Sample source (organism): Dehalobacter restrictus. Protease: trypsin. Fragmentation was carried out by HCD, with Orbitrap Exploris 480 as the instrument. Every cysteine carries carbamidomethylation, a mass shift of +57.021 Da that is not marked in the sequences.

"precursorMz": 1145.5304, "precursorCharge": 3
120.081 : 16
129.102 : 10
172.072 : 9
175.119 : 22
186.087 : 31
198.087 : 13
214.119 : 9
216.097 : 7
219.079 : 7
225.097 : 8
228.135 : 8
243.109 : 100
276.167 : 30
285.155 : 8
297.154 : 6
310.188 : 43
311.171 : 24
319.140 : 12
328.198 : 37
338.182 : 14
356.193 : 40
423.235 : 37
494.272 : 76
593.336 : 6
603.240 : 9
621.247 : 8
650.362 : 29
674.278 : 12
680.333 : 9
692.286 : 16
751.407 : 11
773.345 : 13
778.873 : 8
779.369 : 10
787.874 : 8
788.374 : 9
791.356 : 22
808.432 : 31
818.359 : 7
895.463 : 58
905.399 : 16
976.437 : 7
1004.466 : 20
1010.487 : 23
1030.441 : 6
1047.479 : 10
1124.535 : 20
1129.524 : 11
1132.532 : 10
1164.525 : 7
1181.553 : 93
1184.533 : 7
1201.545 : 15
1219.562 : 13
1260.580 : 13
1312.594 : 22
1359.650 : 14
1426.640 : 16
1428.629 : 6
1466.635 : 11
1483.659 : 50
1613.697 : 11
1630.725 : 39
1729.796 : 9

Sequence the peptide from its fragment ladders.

Precursor m/z 1145.5304 at 3+ works out to 3433.569 Da neutral mass.

Here is the y series, read from the C-terminus and starting from water plus a proton (19.018):
y1 175.119: +156.101 = R
y2 276.167: +101.048 = T
y3 423.235: +147.068 = F
y4 494.272: +71.037 = A
y5 593.336: +99.064 = V
y6 650.362: +57.026 = G
y7 751.407: +101.045 = T
y8 808.432: +57.025 = G
y9 895.463: +87.031 = S
y10 1010.487: +115.024 = D
y11 1124.535: +114.048 = N
y12 1181.553: +57.018 = G
y13 1312.594: +131.041 = M
y14 1426.640: +114.046 = N
y15 1483.659: +57.019 = G
y16 1630.725: +147.066 = F
y17 1729.796: +99.071 = V
Mass difference, last y ion to MH+: 1704.78 = an unread stretch

From a start of one proton (1.007), the b ions read from the N-terminal end:
b2 186.087: +185.080 = possibly A + N, or G + Q
b3 243.109: +57.022 = G
b4 356.193: +113.084 = L/I
b(n) 976.437: +620.244 = an unread stretch
b(n) 1047.479: +71.042 = A
b(n) 1260.580: +213.101 = possibly N + V
b(n) 1359.650: +99.070 = V

The complement of y 1729.796 lies 346.14 from b 1359.650: an unread stretch

Partial sequence: <185.080>GL<620.244>A<213.101>V<346.14>VFGNMGNDSGTGVAFTR. L = Leu or Ile.

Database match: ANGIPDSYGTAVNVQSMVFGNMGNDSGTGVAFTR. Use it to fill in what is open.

185.080: AN, 185.080 by calculation
620.244: PDSYGT, 620.244 by calculation
213.101: VN, 213.111 by calculation
346.14: QSM, 346.131 by calculation
The whole peptide comes to 3433.567 Da, against 3433.569 measured.

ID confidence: very strong, 99%
Ion assignments: immonium F 120.08 | int. NG 172.07 | y1 175.12 | b2 186.09 | int. QS-H2O 198.09 | int. VN 214.12 | int. QS 216.10 | int. SM 219.08 | b3-H2O 225.10 | int. VQ 228.14 | b3 243.11 | y2 276.17 | int. NGI 285.16 | int. FGN 319.14 | a4 328.20 | b4-H2O 338.18 | b4 356.19 | y3 423.24 | y4 494.27 | y5 593.34 | int. PDSYGT 621.25 | y6 650.36 | y7 751.41 | y8 808.43 | y9 895.46 | b10 976.44 | y10 1010.49 | b11-NH3 1030.44 | b11 1047.48 | y11 1124.54 | b12-NH3 1129.52 | y12-NH3 1164.53 | y12 1181.55 | b13 1260.58 | y13 1312.59 | b14 1359.65 | y14 1426.64 | y15-NH3 1466.64 | y15 1483.66 | y16-NH3 1613.70 | y16 1630.73 | y17 1729.80